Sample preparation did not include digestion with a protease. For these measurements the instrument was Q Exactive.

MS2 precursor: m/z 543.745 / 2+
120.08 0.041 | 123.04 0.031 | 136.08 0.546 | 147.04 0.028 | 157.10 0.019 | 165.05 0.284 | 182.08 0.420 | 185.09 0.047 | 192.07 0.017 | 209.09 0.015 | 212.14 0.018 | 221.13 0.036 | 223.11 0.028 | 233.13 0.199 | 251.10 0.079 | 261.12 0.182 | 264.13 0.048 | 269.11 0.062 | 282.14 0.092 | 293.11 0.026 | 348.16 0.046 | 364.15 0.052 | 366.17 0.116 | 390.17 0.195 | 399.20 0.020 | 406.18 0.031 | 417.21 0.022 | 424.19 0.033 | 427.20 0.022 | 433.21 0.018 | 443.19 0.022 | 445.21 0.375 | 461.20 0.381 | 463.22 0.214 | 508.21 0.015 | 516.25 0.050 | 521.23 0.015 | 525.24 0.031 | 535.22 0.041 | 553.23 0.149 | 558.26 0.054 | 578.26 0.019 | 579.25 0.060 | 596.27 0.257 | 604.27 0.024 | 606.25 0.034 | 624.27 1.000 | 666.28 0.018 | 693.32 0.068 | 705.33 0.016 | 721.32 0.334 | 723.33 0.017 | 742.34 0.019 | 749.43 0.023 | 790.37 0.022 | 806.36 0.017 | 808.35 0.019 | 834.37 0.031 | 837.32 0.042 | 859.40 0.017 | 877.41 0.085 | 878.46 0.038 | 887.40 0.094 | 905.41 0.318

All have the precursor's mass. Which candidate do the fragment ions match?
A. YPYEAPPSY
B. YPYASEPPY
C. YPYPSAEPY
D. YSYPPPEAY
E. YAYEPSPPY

(A)

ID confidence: 99%
Interpreted peaks:
136.08	immonium Y
157.10	int. PS-CO
182.08	y1
185.09	int. PS
233.13	a2
251.10	y2-H2O
261.12	b2
264.13	int. PPS-H2O
269.11	y2
282.14	int. PPS
293.11	int. YE
348.16	y3-H2O
364.15	int. YEA
366.17	y3
390.17	int. PYE
406.18	b3-H2O
424.19	b3
445.21	y4-H2O
461.20	int. PYEA
463.22	y4
516.25	y5-H2O
535.22	b4-H2O
553.23	b4
558.26	int. PYEAP
596.27	a5
606.25	b5-H2O
624.27	b5
693.32	a6
721.32	b6
808.35	y7-H2O
877.41	a8
887.40	b8-H2O
905.41	b8